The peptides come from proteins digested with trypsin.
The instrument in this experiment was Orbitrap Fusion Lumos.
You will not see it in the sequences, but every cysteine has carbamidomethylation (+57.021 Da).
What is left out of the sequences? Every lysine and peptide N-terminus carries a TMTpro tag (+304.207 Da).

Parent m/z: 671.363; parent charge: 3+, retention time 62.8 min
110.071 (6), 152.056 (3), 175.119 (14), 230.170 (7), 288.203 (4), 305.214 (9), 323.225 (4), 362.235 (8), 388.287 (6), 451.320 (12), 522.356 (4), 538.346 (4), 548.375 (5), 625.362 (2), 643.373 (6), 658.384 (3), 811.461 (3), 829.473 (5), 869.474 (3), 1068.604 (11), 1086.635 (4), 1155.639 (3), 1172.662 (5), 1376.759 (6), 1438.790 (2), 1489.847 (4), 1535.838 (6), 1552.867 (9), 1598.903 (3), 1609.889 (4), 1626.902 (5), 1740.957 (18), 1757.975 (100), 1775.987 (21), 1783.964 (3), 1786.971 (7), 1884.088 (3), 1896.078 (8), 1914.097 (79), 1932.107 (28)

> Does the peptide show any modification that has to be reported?
Yes, specifically phosphorylation on S11.

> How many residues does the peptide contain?
15 residues.

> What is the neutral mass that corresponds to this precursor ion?
By the relation M = (m/z − 1.00728) × 3, M is 2011.067 Da.

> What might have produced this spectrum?
#1 GPPSVSPPRQS[Phospho]LHLR, good
#2 GPPSVS[Phospho]PPRQSLHLR, speculative
These differ only in where the modification sits.

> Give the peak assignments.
{"175.119": "y1", "288.203": "y2", "538.346": "y4", "362.235": "b1", "643.373": "b4", "829.473": "b6", "1172.662": "y10-H3PO4", "1552.867": "y14-H3PO4", "625.362": "b4-H2O", "811.461": "b6-H2O", "1376.759": "b11-H3PO4", "1489.847": "b12-H3PO4", "1626.902": "b13-H3PO4", "110.071": "immonium H", "305.214": "tag ion"}